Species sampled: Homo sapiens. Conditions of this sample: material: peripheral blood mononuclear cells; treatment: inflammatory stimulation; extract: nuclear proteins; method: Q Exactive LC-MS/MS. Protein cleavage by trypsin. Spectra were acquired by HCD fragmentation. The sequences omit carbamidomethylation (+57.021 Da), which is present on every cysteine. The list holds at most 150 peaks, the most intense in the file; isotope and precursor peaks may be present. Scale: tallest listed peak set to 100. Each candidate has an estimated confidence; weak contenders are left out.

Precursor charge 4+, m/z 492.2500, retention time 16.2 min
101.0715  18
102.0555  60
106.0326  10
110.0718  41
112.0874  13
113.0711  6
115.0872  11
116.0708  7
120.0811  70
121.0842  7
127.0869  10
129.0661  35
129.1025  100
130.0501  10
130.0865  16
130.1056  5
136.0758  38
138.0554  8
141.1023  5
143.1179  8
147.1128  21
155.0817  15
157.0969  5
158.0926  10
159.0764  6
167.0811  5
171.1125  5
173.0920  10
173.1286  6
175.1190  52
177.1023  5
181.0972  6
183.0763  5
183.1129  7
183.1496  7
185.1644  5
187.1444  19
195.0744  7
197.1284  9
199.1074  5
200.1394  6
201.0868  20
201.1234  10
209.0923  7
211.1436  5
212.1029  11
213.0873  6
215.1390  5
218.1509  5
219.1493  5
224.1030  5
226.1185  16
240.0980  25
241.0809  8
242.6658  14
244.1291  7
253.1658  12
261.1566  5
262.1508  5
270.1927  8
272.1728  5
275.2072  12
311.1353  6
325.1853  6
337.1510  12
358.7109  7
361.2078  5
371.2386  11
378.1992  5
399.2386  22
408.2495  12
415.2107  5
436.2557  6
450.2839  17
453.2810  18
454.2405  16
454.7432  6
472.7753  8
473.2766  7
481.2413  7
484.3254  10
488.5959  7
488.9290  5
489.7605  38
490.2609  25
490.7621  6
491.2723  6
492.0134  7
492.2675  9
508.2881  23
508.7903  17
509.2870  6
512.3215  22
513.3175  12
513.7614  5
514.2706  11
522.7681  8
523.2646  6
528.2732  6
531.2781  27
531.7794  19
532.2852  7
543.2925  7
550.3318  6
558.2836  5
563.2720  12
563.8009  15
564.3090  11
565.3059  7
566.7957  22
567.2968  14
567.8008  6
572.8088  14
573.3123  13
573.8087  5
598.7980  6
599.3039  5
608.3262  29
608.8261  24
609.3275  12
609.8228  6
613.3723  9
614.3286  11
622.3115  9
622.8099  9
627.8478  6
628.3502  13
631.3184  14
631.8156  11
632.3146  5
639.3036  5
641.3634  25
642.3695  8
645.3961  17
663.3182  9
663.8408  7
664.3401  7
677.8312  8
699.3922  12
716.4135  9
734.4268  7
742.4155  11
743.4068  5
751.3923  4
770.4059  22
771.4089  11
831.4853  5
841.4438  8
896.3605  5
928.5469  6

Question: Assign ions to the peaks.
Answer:
- 175.1190: y1 +R
- 450.2839: y3 +KF
- 361.2078: y5++ +RD
- 454.2405: y7++ +GE
- 489.7605: y8++ +A
- 598.7980: y10++ +AM(ox)
- 663.3182: y11++ +E
- 270.1927: b2 +IR
- 399.2386: b3 +E
- 512.3215: b4 +L
- 641.3634: b5 +E
- 770.4059: b6 +E
- 841.4438: b7 +A
- 158.0926: y1-NH3
- 566.7957: y10-CH4SO++
- 631.3184: y11-CH4SO++
- 253.1658: b2-NH3
- 127.0869: b2-NH3++
- 371.2386: a3
- 484.3254: a4
- 613.3723: a5
- 742.4155: a6
- 102.0555: imm(E)
- 112.0874: imm(R-NH3)
- 120.0811: imm(F)
- 121.0842: imm(F) 13C
- 454.7432: y7++ 13C
- 490.2609: y8++ 13C
- 490.7621: y8++ 13C2
- 567.2968: y10-CH4SO++ 13C
- 567.8008: y10-CH4SO++ 13C2
- 599.3039: y10++ 13C
- 631.8156: y11-CH4SO++ 13C
- 632.3146: y11-CH4SO++ 13C2
- 642.3695: b5 13C
- 771.4089: b6 13C

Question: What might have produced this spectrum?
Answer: {"IRELEEAM(ox)AGERDKFR": "99%"}